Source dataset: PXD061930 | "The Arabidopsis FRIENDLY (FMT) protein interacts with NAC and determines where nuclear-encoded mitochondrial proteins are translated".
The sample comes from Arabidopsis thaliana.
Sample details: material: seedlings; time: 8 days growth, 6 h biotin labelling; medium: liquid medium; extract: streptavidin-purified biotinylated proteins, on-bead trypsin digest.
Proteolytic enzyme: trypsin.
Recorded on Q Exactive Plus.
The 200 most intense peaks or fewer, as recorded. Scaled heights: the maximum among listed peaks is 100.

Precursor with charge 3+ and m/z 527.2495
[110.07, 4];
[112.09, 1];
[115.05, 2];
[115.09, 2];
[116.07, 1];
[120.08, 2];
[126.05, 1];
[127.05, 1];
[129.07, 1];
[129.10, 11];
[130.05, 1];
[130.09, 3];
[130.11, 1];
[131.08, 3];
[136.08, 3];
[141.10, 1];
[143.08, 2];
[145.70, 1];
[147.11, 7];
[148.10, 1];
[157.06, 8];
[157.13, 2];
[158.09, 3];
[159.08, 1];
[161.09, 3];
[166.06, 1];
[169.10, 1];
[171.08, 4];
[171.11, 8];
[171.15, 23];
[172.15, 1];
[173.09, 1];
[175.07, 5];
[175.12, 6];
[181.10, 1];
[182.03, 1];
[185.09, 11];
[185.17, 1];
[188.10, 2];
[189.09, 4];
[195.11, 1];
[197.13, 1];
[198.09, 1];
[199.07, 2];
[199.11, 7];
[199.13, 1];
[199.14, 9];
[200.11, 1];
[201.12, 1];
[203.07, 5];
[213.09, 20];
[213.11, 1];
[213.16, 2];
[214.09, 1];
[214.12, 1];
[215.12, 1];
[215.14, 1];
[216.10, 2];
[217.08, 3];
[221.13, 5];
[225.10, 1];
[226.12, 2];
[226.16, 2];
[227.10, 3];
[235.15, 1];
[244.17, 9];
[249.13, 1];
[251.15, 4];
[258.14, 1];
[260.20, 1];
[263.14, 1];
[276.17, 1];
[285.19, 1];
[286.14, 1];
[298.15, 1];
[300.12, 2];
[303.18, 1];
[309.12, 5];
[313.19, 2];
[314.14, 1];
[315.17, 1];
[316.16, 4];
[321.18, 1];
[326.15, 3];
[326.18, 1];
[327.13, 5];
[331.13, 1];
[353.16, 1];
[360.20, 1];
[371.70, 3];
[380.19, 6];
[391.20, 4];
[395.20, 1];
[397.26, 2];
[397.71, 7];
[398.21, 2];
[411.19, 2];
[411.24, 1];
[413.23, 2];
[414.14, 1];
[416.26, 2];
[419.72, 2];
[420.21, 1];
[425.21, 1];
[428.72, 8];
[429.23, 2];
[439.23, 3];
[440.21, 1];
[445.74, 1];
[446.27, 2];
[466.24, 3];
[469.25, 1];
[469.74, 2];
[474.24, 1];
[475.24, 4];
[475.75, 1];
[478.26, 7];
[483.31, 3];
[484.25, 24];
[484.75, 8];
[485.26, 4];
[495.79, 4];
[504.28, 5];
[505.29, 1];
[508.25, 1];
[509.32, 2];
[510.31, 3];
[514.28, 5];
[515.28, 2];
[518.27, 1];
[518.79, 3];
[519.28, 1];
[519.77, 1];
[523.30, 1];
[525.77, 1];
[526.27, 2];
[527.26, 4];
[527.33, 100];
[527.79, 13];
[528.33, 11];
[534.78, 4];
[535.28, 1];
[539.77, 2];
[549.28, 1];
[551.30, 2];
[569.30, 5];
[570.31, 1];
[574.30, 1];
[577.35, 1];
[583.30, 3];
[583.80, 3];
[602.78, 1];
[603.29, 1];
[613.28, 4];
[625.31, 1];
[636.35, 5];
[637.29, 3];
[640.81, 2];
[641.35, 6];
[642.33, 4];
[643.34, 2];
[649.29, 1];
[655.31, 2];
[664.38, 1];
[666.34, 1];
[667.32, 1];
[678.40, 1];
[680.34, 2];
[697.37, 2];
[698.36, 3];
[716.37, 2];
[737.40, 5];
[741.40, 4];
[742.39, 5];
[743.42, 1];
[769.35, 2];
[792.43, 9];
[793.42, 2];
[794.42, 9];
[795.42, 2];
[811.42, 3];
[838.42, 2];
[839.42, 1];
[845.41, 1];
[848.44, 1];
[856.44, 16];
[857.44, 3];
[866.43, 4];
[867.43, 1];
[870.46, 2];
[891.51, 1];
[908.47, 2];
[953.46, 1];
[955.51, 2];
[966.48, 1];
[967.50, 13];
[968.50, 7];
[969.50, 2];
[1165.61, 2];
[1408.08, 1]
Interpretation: SDPDPTPEVQTHTR (prob. 99%)
Mods: none
Formula: C65H102N20O26
Monoisotopic mass: 1578.7274 Da
Matched intensity: 20%
Bond coverage: 12 of 13
Order taken from the database: S1-D2
Peak identities: 175.12 (y1+); 276.17 (y2+); 413.23 (y3+); 514.28 (y4+); 642.33 (y5+); 741.40 (y6+); 870.46 (y7+); 967.50 (y8+); 484.25 (y8++); 534.78 (y9++); 1165.61 (y10+); 583.30 (y10++); 640.81 (y11++); 203.07 (b2+); 300.12 (b3+); 158.09 (y1-NH3+); 249.13 (y4-NH3++); 625.31 (y5-NH3+); 475.24 (y8-H2O++); 574.30 (y10-H2O++); 680.34 (y12-H2O++); 175.07 (a2+); 314.14 (int DPT); 411.19 (int PDPT); 425.21 (int PTPE); 466.24 (int VQTH); 637.29 (int PDPTPE); 110.07 (Imm-H); 112.09 (Imm-R-NH3); 475.75 (y8-H2O++ iso1); 484.75 (y8++ iso1); 485.26 (y8++ iso2); 515.28 (y4+ iso1); 583.80 (y10++ iso1); 643.34 (y5+ iso1); 968.50 (y8+ iso1); 969.50 (y8+ iso2)